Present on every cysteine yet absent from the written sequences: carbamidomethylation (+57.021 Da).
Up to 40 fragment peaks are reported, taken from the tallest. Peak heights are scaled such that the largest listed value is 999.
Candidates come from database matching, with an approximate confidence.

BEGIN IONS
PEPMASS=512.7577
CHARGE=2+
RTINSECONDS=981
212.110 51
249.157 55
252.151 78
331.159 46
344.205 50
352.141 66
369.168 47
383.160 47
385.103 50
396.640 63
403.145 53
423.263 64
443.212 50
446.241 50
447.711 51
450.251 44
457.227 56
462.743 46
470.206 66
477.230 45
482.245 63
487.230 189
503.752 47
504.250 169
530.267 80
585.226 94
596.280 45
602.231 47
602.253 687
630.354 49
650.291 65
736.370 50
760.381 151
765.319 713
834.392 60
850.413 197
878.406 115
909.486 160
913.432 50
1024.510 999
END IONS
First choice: DNRTDYIK - very high
Mods: none | Error: +2.3 ppm | Cleavages seen: 5 of 7 | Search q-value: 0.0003 | Organism: Caulobacter vibrioides | Neutral mass: 1023.501 Da
Peak assignments: 383.160 b6++, 423.263 y3, 446.241 y7-H2O++, 470.206 b4-NH3, 487.230 b4, 503.752 prec-H2O++, 504.250 prec-NH3++, 585.226 b5-NH3, 602.253 b5, 765.319 b6, 850.413 a7, 878.406 b7, 909.486 y7, 1024.510 prec

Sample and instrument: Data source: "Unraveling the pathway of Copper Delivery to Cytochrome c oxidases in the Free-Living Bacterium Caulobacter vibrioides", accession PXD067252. The sample material stems from Caulobacter vibrioides NA1000. Experimental condition: strain: NA1000; material: whole cells. Proteins were cut into peptides with trypsin. Analysis was carried out on timsTOF Pro.